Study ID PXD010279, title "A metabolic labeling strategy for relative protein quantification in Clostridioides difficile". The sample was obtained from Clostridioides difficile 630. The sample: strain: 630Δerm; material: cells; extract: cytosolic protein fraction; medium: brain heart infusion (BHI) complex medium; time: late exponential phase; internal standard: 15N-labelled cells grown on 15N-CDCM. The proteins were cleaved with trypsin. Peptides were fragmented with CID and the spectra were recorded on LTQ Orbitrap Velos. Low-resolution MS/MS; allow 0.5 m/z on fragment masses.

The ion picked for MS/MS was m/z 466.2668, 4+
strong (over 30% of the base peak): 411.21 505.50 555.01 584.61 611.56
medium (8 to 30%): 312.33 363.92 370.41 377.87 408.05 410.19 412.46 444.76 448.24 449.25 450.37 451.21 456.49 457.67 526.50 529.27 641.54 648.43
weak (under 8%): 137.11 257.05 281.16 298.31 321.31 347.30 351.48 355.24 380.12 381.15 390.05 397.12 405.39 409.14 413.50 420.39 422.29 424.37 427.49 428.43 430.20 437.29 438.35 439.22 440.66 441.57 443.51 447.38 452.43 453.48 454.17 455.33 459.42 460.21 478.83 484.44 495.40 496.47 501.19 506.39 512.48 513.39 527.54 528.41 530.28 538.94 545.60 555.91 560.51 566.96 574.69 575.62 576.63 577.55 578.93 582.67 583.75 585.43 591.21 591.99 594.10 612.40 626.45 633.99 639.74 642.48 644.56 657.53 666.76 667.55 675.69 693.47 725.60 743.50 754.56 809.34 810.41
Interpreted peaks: [(347.30, "y3 +ATR"), (743.50, "y7"), (505.50, "y9^2 +EH"), (555.01, "y10^2 +V"), (370.41, "y10^3"), (611.56, "y11^2 +L"), (408.05, "y11^3"), (412.46, "b4"), (513.39, "b5 +T"), (641.54, "b6 +Q"), (754.56, "b7 +L"), (377.87, "b7^2"), (642.48, "b6 13C")]
Interpretation: KIGITQLVEHPALDATR (high)
Modifications: none | Error: -2.2 ppm | Matched intensity: 37% | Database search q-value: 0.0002 | From protein: ABC-type transport system, sugar-family extracellular solute-binding protein (CD630_08730, Q18A65) | Protein positions: 46-62 | Observed mass: 1861.038 Da